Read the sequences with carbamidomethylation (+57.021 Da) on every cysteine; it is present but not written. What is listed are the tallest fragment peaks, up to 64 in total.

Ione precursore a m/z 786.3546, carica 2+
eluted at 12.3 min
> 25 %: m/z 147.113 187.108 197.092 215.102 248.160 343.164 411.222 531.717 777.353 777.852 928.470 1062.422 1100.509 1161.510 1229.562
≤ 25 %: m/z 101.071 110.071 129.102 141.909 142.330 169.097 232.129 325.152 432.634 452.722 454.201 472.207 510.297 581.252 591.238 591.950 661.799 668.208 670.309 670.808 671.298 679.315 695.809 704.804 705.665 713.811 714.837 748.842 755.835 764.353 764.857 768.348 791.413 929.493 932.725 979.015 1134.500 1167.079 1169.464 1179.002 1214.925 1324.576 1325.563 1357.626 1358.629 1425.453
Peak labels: 147.113: y1, 248.160: y2, 411.222: y3, 510.297: y4, 791.413: y7, 928.470: y8, 1100.509: y10, 1229.562: y11, 1357.626: y12, 679.315: y12++, 714.837: y13++, 215.102: b2, 343.164: b3, 472.207: b4, 1062.422: b10, 531.717: b10++, 1161.510: b11, 581.252: b11++, 1324.576: b12, 129.102: y1-H2O, 670.309: y12-H2O++, 670.808: y12-NH3++, 197.092: b2-H2O, 325.152: b3-H2O, 454.201: b4-H2O, 704.804: b13-NH3++, 187.108: a2, 777.353: parent-H2O++, 777.852: parent-NH3++, 101.071: imm. Q, 110.071: imm. H, 1358.629: y12 iso1
Leading candidate: [+42.0106]-TAQEGDHGSHVYTK (almost certain, 99%)
Precursor error: -4.2 ppm | Backbone bonds with an ion: 10 of 13 | Source protein: Alpha-2-macroglobulin (A2M, P01023) | Location: 1134-1147 | Organism: Homo sapiens | Precursor neutral mass: 1570.695 Da

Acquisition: The biological material was derived from Homo sapiens. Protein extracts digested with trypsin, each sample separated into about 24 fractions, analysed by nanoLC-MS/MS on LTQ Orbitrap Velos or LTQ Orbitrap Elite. Digestion of the proteins employed trypsin. The technique used to fragment the peptides was HCD.